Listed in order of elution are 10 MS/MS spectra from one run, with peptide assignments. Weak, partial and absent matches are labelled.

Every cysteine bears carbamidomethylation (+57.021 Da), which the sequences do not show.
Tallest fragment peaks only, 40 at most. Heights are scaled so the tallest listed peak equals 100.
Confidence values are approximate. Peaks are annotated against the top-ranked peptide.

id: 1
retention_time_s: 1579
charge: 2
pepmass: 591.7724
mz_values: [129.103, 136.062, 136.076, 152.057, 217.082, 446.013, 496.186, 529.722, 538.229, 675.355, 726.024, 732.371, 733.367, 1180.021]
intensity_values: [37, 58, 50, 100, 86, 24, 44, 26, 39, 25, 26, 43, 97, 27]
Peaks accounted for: 675.36 (y6) | 732.37 (y7 +G) | 217.08 (b2 +TD) | 136.08 (imm. Y)
Sequence: TDAYGGSIENR (90%)
PTMs: none
Theoretical neutral mass: 1181.5313 Da
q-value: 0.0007

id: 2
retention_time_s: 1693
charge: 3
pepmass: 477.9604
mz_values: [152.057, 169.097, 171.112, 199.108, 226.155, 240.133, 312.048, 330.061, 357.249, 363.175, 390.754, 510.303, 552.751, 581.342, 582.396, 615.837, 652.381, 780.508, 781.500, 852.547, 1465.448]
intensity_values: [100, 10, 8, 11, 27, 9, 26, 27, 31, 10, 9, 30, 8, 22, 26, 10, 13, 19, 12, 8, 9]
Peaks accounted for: 357.25 (y3 +PLK) | 582.40 (y5 +PK) | 780.51 (y7 +PT) | 390.75 (y7++) | 510.30 (b6) | 581.34 (b7 +A) | 652.38 (b8 +A) | 240.13 (internal AAP)
Sequence: KAAPAAAAPTPKPLK (90%)
PTMs: none
Theoretical neutral mass: 1430.8609 Da
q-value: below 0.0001

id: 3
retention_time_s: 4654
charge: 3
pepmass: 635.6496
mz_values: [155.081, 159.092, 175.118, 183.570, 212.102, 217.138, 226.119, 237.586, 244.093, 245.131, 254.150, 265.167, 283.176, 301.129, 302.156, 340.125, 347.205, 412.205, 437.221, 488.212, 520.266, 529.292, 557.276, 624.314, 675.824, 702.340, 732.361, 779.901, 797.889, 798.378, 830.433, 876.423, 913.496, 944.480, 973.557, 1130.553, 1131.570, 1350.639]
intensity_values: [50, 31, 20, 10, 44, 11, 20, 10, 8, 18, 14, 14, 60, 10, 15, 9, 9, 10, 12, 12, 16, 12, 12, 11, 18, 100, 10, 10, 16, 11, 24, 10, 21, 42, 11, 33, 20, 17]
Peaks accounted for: 175.12 (y1 +R) | 347.21 (y3 +TA) | 702.34 (y6 +PEE) | 830.43 (y7 +K) | 944.48 (y8 +N) | 1130.55 (y9 +W) | 1350.64 (y11 +GY) | 675.82 (y11++) | 732.36 (y12++ +L) | 797.89 (y13++ +M) | 155.08 (b2 +GP) | 212.10 (b3 +G) | 217.14 (internal ML-CO) | 245.13 (internal ML) | 254.15 (internal PGV) | 301.13 (internal WN) | 159.09 (imm. W)
Sequence: GPGVMLGYWNKPEETAR (99%)
PTMs: none
Theoretical neutral mass: 1903.9251 Da
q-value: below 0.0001

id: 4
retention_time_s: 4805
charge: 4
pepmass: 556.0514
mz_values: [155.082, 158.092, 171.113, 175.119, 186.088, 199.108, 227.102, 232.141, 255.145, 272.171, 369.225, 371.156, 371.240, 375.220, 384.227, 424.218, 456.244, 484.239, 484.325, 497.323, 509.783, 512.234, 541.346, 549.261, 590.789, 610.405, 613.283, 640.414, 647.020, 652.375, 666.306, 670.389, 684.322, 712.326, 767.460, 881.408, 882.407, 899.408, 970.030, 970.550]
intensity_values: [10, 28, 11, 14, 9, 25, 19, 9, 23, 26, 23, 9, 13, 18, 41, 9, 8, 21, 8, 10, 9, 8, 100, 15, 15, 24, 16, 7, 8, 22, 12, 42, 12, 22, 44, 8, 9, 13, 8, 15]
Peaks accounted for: 175.12 (y1 +R) | 272.17 (y2 +P) | 369.23 (y3 +P) | 497.32 (y4 +K) | 610.41 (y5 +L) | 970.03 (y19++) | 647.02 (y19+++) | 509.78 (y20++++ +P) | 186.09 (b2 +NA) | 158.09 (a2) | 255.15 (a3)
Sequence: NAPGGAAGGREDVVNFVLKPPR (90%)
PTMs: none
Theoretical neutral mass: 2220.1763 Da
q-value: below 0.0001

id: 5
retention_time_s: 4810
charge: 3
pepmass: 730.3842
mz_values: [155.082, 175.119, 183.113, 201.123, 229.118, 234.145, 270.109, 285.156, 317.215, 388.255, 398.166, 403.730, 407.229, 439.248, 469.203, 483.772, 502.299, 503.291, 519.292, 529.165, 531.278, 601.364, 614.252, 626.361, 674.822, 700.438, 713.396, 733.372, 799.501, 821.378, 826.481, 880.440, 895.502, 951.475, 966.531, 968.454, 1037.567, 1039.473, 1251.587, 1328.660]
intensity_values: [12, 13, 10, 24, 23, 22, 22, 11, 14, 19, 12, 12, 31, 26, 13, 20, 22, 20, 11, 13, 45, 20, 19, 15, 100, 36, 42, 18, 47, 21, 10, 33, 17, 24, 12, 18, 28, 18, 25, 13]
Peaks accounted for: 821.38 (y7) | 968.45 (y8 +F) | 1039.47 (y9 +A) | 626.36 (b5) | 895.50 (b8 +PTA) | 966.53 (b9 +A) | 483.77 (b9++) | 1037.57 (b10 +A) | 519.29 (b10++) | 713.40 (b14++) | 674.82 (y13-NH3++) | 951.48 (y18-H2O++) | 403.73 (b7-H2O++) | 439.25 (b8-H2O++)
Sequence: RIINEPTAAALAFGMDKNEK (90%)
PTMs: none
Theoretical neutral mass: 2188.1310 Da
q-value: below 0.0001

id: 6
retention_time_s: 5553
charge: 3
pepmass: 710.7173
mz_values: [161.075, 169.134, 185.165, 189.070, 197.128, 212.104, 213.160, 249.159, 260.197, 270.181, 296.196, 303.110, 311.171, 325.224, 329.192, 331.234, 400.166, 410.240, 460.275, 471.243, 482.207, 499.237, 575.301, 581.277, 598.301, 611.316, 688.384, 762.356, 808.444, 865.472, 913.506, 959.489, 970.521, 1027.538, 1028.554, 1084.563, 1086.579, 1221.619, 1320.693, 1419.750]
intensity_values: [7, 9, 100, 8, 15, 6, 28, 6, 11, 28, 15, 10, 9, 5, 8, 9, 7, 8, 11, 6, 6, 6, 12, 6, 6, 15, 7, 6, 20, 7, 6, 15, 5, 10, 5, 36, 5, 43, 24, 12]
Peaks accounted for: 260.20 (y2 +LK) | 331.23 (y3 +A) | 460.28 (y4 +E) | 575.30 (y5 +D) | 688.38 (y6 +I) | 913.51 (y8 +PQ) | 970.52 (y9 +G) | 1027.54 (y10 +G) | 1084.56 (y11 +G) | 1221.62 (y12 +H) | 611.32 (y12++) | 1320.69 (y13 +V) | 1419.75 (y14 +V) | 808.44 (y16++ +PV) | 865.47 (y17++ +N) | 959.49 (y19++ +GM) | 213.16 (b2 +LV) | 270.18 (b3 +G) | 1086.58 (b11-NH3) | 185.17 (a2) | 161.08 (internal GM-CO) | 169.13 (internal PV-CO) | 189.07 (internal GM) | 197.13 (internal PV) | 212.10 (internal NP) | 296.20 (internal PVV) | 303.11 (internal GMN) | 311.17 (internal NPV) | 400.17 (internal GMNP) | 410.24 (internal NPVV)
Sequence: LVGMNPVVVHGGGPQIDEALK (99%)
PTMs: none
Theoretical neutral mass: 2129.1303 Da
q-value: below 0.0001

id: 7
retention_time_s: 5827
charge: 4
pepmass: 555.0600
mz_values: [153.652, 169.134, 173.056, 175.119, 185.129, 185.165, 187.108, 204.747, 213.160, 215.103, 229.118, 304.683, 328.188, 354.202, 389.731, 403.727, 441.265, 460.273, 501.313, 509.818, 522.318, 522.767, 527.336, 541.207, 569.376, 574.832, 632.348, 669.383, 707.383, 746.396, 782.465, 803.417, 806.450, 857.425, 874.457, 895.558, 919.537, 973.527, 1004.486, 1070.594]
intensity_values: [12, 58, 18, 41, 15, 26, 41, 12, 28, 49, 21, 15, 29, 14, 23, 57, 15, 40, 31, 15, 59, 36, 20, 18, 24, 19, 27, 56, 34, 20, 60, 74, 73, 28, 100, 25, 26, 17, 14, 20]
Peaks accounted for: 175.12 (y1 +R) | 501.31 (y4 +NLV) | 632.35 (y5 +M) | 746.40 (y6 +N) | 803.42 (y7 +G) | 874.46 (y8 +A) | 973.53 (y9 +V) | 707.38 (b7) | 806.45 (b8 +V) | 403.73 (b8++) | 919.54 (b9 +I) | 460.27 (b9++) | 857.43 (y8-NH3) | 185.13 (internal IA) | 185.17 (internal VI-CO) | 213.16 (internal VI) | 229.12 (internal VE)
Sequence: HKGEIAAVIVEPVAGNMNLVR (99%)
PTMs: none
Theoretical neutral mass: 2216.2100 Da
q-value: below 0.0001

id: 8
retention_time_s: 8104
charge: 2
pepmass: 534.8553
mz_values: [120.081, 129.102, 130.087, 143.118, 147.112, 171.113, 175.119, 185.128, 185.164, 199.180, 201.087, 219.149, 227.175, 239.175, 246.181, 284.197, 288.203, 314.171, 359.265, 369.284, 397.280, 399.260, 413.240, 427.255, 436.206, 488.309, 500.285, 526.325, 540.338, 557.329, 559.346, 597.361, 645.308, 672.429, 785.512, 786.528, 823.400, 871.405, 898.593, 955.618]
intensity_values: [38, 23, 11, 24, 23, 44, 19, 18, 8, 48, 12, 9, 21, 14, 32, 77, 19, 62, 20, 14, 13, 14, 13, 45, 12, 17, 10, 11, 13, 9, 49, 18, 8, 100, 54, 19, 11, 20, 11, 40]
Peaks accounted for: 147.11 (y1 +K) | 246.18 (y2 +V) | 359.27 (y3 +I) | 488.31 (y4 +E) | 559.35 (y5 +A) | 672.43 (y6 +L) | 785.51 (y7 +I) | 898.59 (y8 +L) | 955.62 (y9 +G) | 171.11 (b2 +LG) | 284.20 (b3 +L) | 397.28 (b4 +I) | 129.10 (y1-H2O) | 130.09 (y1-NH3) | 143.12 (a2) | 369.28 (a4) | 185.13 (internal LA) | 199.18 (internal LI-CO) | 201.09 (internal AE) | 227.18 (internal LI) | 314.17 (internal LAE) | 413.24 (internal AEIV) | 427.26 (internal ILAE)
Sequence: LGLILAEIVK (99%)
PTMs: none
Theoretical neutral mass: 1067.6954 Da
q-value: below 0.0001

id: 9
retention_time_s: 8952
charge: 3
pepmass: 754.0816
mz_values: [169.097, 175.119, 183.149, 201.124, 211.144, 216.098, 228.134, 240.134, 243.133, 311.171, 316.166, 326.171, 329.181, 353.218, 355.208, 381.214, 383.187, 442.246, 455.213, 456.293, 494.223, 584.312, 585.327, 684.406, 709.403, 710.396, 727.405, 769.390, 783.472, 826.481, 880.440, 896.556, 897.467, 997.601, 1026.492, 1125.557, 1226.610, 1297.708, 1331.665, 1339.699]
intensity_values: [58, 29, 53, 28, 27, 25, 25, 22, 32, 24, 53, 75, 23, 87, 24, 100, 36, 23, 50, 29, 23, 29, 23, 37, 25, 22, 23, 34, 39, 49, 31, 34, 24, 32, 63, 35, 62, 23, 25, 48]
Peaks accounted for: 355.21 (y3 +HAK) | 442.25 (y4 +S) | 584.31 (y6 +AA) | 769.39 (y8 +GQ) | 897.47 (y9 +Q) | 1026.49 (y10 +E) | 1125.56 (y11 +V) | 1226.61 (y12 +T) | 1339.70 (y13 +L) | 381.21 (b4) | 201.12 (y2-NH3) | 880.44 (y9-NH3) | 240.13 (a3) | 353.22 (a4) | 311.17 (internal LNT-H2O) | 329.18 (internal LNT)
Sequence: [Gln->pyro-Glu]-QGVLLLNTVLTVEQGQAASHAK (90%)
PTMs: cyclisation to pyroglutamate on the N-terminus
Theoretical neutral mass: 2259.2223 Da
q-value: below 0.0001

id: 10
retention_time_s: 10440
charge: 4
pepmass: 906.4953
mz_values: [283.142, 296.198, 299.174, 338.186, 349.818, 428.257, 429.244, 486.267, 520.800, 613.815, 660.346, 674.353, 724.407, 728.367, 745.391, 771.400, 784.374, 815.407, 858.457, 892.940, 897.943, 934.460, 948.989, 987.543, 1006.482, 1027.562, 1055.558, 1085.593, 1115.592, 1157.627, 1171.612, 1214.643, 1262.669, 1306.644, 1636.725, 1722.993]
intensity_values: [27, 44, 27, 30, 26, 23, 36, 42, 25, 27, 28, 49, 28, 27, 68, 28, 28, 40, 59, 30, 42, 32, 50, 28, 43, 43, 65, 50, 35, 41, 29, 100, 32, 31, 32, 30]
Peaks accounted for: 429.24 (y4) | 486.27 (y5 +G) | 674.35 (y7 +TS) | 745.39 (y8 +A) | 858.46 (y9 +L) | 1157.63 (y11 +WL) | 1214.64 (y12 +G) | 728.37 (y8-NH3) | 948.99 (y17-H2O++) | 283.14 (internal PGQ)
Sequence: IGTVNSINWARVVAQVVYYFKGWLLATSGPGQK (60%) / something else (40%)

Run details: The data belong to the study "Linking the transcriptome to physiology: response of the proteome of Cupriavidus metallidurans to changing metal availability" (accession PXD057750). The sample comes from Cupriavidus metallidurans CH34. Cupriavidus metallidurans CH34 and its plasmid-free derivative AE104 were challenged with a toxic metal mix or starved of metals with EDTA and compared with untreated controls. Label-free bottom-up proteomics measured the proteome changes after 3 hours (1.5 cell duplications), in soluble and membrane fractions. Experimental condition: medium: Tris-buffered mineral salt medium with sodium gluconate. Cleaved with trypsin. Acquired on Orbitrap Exploris 480 with HCD.